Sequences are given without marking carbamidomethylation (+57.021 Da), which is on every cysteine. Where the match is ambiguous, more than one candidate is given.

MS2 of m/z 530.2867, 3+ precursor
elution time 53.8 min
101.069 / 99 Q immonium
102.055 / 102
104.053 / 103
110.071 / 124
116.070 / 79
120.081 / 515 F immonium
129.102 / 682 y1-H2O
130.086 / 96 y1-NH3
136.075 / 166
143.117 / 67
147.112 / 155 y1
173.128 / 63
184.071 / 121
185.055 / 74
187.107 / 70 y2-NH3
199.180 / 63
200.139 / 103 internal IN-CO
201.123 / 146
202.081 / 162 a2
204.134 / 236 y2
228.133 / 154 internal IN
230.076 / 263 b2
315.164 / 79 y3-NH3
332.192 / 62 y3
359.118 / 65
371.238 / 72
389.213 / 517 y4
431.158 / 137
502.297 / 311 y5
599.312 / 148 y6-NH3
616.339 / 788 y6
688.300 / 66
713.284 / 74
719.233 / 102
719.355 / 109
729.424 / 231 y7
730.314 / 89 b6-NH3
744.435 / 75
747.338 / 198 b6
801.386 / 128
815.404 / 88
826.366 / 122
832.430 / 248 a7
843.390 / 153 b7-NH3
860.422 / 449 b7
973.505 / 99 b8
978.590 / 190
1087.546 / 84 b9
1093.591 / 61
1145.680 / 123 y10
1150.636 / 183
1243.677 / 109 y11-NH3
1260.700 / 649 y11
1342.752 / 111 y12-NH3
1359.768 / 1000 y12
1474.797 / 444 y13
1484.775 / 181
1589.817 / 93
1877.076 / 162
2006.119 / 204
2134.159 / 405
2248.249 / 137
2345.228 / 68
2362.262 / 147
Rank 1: NDVDRFLINLGQGK (high, 99%)
PTMs: none | Chemical formula: C69H113N21O22 | Matched intensity: 68% | Bond coverage: 12 of 13 | Protein match: Galectin-2 (Lgals2, Q9CQW5) | Location: 26-39 | Organism: Mus musculus | Measured neutral mass: 1587.838 Da | Stretches of unproven order: R5-F6

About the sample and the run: Biological source: Mus musculus. Sample preparation did not include digestion with a protease. Instrument used: Q Exactive.